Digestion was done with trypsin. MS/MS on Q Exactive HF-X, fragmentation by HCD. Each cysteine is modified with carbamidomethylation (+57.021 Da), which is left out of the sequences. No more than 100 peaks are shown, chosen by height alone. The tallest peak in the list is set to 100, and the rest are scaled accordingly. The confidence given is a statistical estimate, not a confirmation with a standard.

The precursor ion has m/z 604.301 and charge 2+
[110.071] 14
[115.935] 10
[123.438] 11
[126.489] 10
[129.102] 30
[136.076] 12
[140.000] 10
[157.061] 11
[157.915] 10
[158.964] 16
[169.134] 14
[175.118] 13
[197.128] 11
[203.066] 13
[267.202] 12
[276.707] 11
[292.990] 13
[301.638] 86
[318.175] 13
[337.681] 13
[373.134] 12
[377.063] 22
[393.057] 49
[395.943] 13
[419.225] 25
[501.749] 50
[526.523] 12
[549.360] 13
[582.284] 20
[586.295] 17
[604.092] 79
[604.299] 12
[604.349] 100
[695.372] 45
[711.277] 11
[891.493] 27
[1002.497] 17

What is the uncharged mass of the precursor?
1206.587 Da, obtained as 2 × (m/z − 1.00728).

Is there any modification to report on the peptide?
No modifications to list.

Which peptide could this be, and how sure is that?
SDNPVLYTNGK
Estimated probability: 0.99

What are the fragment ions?
ion	m/z
y1-18	129.102
imm(Y)	136.076
b2	203.066
y3	318.175
y4	419.225
y5	582.284
precursor(2+)	604.299
y6	695.372
y8	891.493

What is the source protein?
Collagen alpha-1(XI) chain isoform X5 (col11a1.L, A0A8J1MXJ6), residues 196 to 206; number of other genes with the same peptide: 1.

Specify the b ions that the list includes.
b2.